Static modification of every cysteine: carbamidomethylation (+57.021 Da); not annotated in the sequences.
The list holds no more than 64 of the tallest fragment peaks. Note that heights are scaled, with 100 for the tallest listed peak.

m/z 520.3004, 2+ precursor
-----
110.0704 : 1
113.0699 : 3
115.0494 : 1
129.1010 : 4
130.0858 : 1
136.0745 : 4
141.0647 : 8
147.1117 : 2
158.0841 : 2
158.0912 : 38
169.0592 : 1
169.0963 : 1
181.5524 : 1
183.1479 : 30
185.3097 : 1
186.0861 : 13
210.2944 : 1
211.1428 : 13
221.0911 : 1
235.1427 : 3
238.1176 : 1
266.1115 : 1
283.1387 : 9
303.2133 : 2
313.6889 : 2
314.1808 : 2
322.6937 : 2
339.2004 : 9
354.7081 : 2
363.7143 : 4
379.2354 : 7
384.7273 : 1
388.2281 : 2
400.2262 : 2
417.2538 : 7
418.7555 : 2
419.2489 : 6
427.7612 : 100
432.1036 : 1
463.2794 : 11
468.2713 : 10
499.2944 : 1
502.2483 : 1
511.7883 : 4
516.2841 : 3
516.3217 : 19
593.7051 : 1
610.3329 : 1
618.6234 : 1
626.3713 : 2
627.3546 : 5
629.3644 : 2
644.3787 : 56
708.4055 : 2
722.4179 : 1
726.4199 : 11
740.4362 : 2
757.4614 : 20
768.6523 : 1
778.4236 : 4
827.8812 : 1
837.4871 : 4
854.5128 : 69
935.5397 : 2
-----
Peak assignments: 147.1117: y1 +K; 303.2133: y2 +R; 417.2538: y3 +N; 516.3217: y4 +V; 644.3787: y5 +Q; 322.6937: y5^2; 757.4614: y6 +I; 379.2354: y6^2; 854.5128: y7 +P; 427.7612: y7^2; 463.2794: y8^2 +A; 186.0861: b2 +NA; 283.1387: b3 +P; 129.1010: y1-H2O; 130.0858: y1-NH3; 400.2262: y3-NH3; 499.2944: y4-NH3; 627.3546: y5-NH3; 314.1808: y5-NH3^2; 740.4362: y6-NH3; 837.4871: y7-NH3; 419.2489: y7-NH3^2; 169.0592: b2-NH3; 266.1115: b3-NH3; 158.0912: a2; 511.7883: p-NH3^2; 169.0963: int. AP; 183.1479: int. PI-CO; 211.1428: int. PI; 339.2004: int. PIQ; 708.4055: int. PIQVNR
Assignment: NAPIQVNRK
Match confidence: 99%
Modified residues: none
Elemental formula: C44H78N16O13
Theoretical neutral mass: 1038.5934 Da
Explained intensity: 84%
Cleavages seen: 8 of 8
Protein match: Beta-1,3-glucanase-like protein (Fjoh_0200, A5FNI7)
Residues: 423-431
Observed mass: 1038.586 Da
Cleavage: one end was not made by the enzyme
Order taken from the database: none

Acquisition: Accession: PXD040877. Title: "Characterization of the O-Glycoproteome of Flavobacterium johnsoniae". organism=Flavobacterium johnsoniae UW101. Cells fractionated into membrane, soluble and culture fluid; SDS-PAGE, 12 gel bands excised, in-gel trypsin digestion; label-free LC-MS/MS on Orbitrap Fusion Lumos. Recorded for this sample: strain: UW101; material: soluble fraction; extract: SDS-PAGE gel bands, trypsin digest. Peptides were generated by digestion with trypsin. Mass spectrometer used: Orbitrap Fusion Lumos.